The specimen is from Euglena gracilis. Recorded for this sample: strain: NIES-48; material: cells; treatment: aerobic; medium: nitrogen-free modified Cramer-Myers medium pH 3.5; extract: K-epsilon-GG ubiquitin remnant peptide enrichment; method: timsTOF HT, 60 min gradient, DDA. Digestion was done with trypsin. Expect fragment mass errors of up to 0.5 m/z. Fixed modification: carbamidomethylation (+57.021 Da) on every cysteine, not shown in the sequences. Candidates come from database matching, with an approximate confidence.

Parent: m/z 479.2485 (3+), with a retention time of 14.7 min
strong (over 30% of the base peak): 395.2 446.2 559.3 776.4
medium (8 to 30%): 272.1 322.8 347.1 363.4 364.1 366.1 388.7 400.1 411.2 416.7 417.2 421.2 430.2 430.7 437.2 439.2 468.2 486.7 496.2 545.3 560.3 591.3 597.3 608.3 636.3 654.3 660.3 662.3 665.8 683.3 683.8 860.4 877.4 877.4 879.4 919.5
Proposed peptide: APEHLNNTLVGDR
Confidence in the match: 0.99
PTMs: none
Formula: C60H98N20O21
Precursor mass error: +1.5 ppm
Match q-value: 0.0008
Precursor neutral mass: 1434.724 Da
Ion assignments: 347.1 = y3 | 446.2 = y4 | 559.3 = y5 | 660.3 = y6 | 683.3 = y12^2 | 662.3 = b6 | 776.4 = b7 | 388.7 = b7^2 | 877.4 = b8 | 439.2 = b8^2 | 496.2 = b9^2 | 545.3 = b10^2 | 272.1 = y2-18 | 417.2 = b4-18 | 322.8 = b6-18^2 | 430.2 = b8-18^2 | 486.7 = b9-18^2 | 560.3 = y5 13C